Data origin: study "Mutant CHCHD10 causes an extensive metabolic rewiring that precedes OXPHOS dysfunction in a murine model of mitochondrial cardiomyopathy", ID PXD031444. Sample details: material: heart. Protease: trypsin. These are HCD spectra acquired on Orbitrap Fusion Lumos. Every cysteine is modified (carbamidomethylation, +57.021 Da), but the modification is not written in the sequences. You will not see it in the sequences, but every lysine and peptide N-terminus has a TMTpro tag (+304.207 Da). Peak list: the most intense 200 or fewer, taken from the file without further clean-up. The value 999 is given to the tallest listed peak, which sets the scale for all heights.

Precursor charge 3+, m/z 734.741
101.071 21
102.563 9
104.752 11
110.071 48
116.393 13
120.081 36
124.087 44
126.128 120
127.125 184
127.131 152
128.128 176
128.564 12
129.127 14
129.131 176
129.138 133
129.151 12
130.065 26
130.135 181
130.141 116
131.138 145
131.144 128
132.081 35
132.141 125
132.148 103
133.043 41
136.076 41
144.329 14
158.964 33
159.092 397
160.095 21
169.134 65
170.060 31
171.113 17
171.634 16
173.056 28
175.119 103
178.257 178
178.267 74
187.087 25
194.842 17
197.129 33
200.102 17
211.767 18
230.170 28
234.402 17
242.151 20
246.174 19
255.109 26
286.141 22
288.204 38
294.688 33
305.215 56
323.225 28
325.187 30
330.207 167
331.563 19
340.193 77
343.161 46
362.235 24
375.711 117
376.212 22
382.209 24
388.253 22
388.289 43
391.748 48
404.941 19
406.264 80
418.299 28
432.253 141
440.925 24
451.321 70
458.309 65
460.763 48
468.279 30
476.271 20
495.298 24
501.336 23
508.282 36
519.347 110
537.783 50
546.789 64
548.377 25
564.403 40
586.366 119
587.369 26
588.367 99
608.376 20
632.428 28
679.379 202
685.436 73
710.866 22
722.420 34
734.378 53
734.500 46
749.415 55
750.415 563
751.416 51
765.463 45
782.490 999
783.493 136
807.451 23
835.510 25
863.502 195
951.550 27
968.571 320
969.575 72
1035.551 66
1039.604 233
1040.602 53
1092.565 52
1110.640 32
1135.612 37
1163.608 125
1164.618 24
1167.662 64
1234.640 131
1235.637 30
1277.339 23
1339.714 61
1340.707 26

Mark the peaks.
101.07  Q immonium
126.13  tag reporter
127.13  tag reporter
127.13  tag reporter
128.13  tag reporter
129.13  tag reporter
129.13  tag reporter
129.14  tag reporter
130.14  tag reporter
130.14  tag reporter
131.14  tag reporter
131.14  tag reporter
132.14  tag reporter
132.15  tag reporter
133.04  C(cam) immonium
159.09  W immonium
160.10  W immonium isotope
169.13  internal PV-CO
171.11  internal LG
173.06  internal GD
175.12  y_1
197.13  internal PV
200.10  internal GAA
242.15  internal ALG
286.14  internal LGD
288.20  y_2
305.22  intact tag
325.19  internal PVQ
343.16  internal LGDG
382.21  internal PVQG
391.75  y_7^2+
406.26  b_1
458.31  y_4
476.27  y_8-NH3^2+
501.34  b_2-H2O
519.35  b_2
586.37  y_5
587.37  y_5 isotope
608.38  internal PVQGLI
679.38  b_3
685.44  y_6
722.42  a_4
750.42  b_4
751.42  b_4 isotope
765.46  y_7-NH3
782.49  y_7
783.49  y_7 isotope
835.51  a_5
863.50  b_5
951.55  y_8-NH3
968.57  y_8
969.58  y_8 isotope
1035.55  b_7
1039.60  y_9
1040.60  y_9 isotope
1092.57  b_8
1110.64  y_10
1135.61  a_9
1163.61  b_9
1164.62  b_9 isotope
1167.66  y_11
1234.64  b_10
1235.64  b_10 isotope
1339.71  y_13
1340.71  y_13 isotope

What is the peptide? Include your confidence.
TICALGDGAAWPVQGLIR (prob. 0.99)

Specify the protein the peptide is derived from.
NADH dehydrogenase [ubiquinone] flavoprotein 1, mitochondrial (Ndufv1, Q91YT0), residues 423 to 440.